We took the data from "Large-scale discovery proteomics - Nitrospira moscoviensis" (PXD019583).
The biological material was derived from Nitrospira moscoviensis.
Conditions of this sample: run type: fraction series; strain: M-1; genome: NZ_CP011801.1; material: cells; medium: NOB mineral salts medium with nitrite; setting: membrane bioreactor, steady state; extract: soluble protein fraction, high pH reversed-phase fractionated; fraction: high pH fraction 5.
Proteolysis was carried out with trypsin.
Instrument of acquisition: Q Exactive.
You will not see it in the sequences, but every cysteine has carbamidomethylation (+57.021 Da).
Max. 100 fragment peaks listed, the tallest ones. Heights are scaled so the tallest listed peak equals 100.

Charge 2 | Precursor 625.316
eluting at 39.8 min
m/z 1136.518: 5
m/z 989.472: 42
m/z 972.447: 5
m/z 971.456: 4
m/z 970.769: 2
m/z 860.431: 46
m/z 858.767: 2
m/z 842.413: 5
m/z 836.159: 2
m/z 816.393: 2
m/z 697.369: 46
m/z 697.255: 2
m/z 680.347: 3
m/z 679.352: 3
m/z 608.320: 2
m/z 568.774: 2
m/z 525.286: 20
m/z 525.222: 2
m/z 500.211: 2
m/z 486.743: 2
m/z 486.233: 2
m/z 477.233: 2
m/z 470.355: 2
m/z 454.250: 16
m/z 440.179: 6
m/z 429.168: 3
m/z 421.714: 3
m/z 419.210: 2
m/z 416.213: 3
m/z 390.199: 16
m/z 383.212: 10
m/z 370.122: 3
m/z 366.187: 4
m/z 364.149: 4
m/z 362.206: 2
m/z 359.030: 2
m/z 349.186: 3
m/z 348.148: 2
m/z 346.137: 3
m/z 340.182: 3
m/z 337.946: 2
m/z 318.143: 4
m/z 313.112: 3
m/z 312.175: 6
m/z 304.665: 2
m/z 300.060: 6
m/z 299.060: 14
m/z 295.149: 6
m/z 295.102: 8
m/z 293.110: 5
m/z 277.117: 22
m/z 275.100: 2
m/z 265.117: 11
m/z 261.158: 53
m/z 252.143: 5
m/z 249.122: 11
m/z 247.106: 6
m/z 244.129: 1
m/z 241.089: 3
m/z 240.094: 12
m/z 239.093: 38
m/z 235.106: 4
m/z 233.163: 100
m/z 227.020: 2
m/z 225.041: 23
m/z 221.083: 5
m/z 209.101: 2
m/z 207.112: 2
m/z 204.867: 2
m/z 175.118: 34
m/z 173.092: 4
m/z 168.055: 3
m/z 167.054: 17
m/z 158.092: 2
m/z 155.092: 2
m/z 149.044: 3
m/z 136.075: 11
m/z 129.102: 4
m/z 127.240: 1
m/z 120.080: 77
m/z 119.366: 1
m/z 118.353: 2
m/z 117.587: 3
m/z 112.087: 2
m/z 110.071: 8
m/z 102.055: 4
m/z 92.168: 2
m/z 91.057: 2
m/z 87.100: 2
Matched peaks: 175.118 y1 +R | 312.175 y2 +H | 383.212 y3 +A | 454.250 y4 +A | 525.286 y5 +A | 697.369 y7 +AT | 349.186 y7^2 | 860.431 y8 +Y | 989.472 y9 +E | 568.774 y10^2 +F | 261.158 b2 +LF | 390.199 b3 +E | 158.092 y1-NH3 | 295.149 y2-NH3 | 366.187 y3-NH3 | 608.320 y6-H2O | 304.665 y6-H2O^2 | 679.352 y7-H2O | 680.347 y7-NH3 | 340.182 y7-H2O^2 | 421.714 y8-H2O^2 | 971.456 y9-H2O | 972.447 y9-NH3 | 486.233 y9-H2O^2 | 233.163 a2 | 362.206 a3 | 173.092 int. AT | 207.112 int. YA-CO | 209.101 int. AH | 235.106 int. YA | 244.129 int. ATA | 249.122 int. FE-CO | 265.117 int. EY-CO | 275.100 int. EY-H2O | 277.117 int. FE | 293.110 int. EY | 346.137 int. EYA-H2O | 364.149 int. EYA | 440.179 int. FEY | 102.055 immonium E | 110.071 immonium H | 112.087 immonium R-NH3 | 120.080 immonium F | 136.075 immonium Y
Likeliest peptide: LFEYATAAAHR [secure]
Theoretical neutral mass: 1248.6251 Da; Intensity explained: 74%; Bond coverage: 9 of 10; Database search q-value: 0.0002; Protein: N5-carboxyaminoimidazole ribonucleotide mutase (purE, A0A0K2GI72); Organism: Nitrospira moscoviensis; Observed mass: 1248.617 Da; Stretches of unproven order: A5-T6